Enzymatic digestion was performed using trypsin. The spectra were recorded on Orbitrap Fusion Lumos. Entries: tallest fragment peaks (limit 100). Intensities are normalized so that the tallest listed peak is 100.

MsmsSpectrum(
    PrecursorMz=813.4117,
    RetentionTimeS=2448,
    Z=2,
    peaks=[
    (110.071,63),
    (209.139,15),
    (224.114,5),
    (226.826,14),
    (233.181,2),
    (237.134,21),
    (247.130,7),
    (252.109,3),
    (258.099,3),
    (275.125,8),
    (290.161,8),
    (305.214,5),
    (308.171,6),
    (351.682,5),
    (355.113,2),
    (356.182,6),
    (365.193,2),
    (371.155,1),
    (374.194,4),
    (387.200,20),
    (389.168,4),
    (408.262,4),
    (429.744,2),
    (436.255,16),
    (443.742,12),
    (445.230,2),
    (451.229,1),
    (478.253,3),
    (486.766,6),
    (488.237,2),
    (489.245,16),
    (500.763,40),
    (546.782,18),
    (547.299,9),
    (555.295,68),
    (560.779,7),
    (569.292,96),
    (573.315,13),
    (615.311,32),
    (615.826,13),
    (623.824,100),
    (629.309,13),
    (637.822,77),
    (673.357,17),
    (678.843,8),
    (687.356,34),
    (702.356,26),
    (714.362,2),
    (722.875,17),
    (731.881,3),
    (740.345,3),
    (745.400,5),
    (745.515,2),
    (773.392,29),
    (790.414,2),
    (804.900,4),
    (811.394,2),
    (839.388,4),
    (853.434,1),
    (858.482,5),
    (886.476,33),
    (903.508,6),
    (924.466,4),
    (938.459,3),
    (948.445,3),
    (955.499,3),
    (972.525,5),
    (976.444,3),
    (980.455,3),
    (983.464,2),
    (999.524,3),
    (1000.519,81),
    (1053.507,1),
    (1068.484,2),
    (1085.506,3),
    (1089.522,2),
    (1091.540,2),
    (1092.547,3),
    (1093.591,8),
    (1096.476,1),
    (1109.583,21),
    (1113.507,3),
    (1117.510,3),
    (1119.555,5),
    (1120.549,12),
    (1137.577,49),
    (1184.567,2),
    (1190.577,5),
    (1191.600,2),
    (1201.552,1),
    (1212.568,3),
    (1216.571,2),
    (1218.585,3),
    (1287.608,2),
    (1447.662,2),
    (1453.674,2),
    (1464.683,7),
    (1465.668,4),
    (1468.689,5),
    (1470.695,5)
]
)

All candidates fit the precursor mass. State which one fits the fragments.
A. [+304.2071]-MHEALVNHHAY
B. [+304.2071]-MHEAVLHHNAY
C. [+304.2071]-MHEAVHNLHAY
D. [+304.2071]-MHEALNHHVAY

D, sequence [+304.2071]-MHEALNHHVAY. Matching b and y ions: 13 for A, 10 for B, 10 for C and 19 for D.

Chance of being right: 99%
Explained peaks: b7++ = 569.292, b6 = 1000.519, b8++ = 637.822, immonium H = 110.071, b7 = 1137.577, b6++ = 500.763, b9++ = 687.356, b5 = 886.476, b4 = 773.392, b3 = 702.356, int HV = 237.134, a7 = 1109.583, b10++ = 722.875, y4 = 489.245, b1 = 436.255, int HV-CO = 209.139, b2 = 573.315, b8-NH3++ = 629.309, b5++ = 443.742, b7-NH3 = 1120.549, int HH = 275.125, b9-NH3++ = 678.843, b7-NH3++ = 560.779, int HH-CO = 247.130, int HVA = 308.171, a6 = 972.525, intact tag = 305.214, a5 = 858.482, int NH-CO = 224.114, y10 = 1190.577, a4 = 745.400, a1 = 408.262, p-NH3++ = 804.900, int HHV = 374.194, y8 = 924.466, int NHH = 389.168, int NH = 252.109, y6 = 740.345, int HHVA = 445.230, b10-NH3++ = 714.362, int LNH = 365.193, int NHHV = 488.237, y9 = 1053.507, int HEAL = 451.229, y7 = 853.434